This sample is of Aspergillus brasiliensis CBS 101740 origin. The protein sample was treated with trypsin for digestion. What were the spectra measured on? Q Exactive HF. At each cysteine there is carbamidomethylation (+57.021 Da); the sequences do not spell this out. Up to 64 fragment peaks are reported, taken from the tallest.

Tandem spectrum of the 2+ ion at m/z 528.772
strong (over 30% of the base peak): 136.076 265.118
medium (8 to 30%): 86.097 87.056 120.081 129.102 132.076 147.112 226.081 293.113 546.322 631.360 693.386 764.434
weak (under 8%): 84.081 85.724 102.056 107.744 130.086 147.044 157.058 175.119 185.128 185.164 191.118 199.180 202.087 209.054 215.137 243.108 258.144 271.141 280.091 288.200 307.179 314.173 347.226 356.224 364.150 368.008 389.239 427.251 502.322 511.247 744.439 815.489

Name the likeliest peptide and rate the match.
1) YEAFAQSLK	high, 99%

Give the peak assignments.
- 136.076: Imm-Y
- 265.118: a2
- 86.097: Imm-L/I
- 764.434: y7
- 293.113: b2
- 129.102: y1-H2O
- 147.112: y1
- 120.081: Imm-F
- 693.386: y6
- 546.322: y5
- 347.226: y3
- 84.081: Imm-K-NH3
- 364.150: b3
- 130.086: y1-NH3
- 102.056: Imm-E
Likely co-fragmented peptide: NQAIEIIEK (2+, m/z 529.30): b2 243.108, y3 389.239, y4 502.322, y5 631.360, y7 815.489